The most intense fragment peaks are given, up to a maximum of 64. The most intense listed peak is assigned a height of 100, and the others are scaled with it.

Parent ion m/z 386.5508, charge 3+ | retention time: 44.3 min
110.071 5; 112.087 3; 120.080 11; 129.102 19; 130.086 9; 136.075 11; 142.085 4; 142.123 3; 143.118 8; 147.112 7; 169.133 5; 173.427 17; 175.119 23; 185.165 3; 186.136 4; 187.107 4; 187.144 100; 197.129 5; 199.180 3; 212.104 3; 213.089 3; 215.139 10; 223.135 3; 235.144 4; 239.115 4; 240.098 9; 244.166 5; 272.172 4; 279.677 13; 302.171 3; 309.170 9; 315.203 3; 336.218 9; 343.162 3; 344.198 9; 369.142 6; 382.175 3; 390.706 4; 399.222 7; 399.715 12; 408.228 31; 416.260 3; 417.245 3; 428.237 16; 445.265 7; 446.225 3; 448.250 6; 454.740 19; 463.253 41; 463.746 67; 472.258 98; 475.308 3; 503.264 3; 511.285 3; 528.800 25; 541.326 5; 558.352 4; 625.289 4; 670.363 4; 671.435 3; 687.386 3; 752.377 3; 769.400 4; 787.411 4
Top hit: TLQQEIGGRR (confidence 99%)
Modifications: none; Elemental formula: C47H84N18O16; Monoisotopic mass: 1156.6313 Da; Share of listed intensity explained: 67%; Bonds covered: 7 of 9; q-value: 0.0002; Protein: XdhC family protein (WMQ36_26120, A0ABV1DDK5); Protein positions: 171-180; Species: Enterocloster hominis; Observed mass: 1156.631 Da; Residues whose order the peaks leave open: G7-R9
Assigned peaks:
a_2	187.144
y_8++	472.258
y_8-NH3++	463.746
y_8-H2O++	463.253
y_7++	408.228
y_9++	528.800
y_1	175.119
y_4-NH3	428.237
y_5++	279.677
y_7-NH3++	399.715
b_2	215.139
y_6++	344.198
y_4	445.265
y_7-H2O++	399.222
y_5-NH3	541.326
b_2-H2O	197.129
y_6-NH3	670.363
y_5	558.352
y_4++	223.135
y_6	687.386
Imm-R-NH3	112.087
a_3	315.203

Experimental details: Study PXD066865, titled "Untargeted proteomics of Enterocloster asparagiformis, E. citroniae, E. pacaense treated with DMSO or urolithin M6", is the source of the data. The sample: material: cell lysate; treatment: vehicle (DMSO); time: 4 h. Peptides were produced with trypsin as the protease. What were the spectra measured on? Orbitrap Fusion.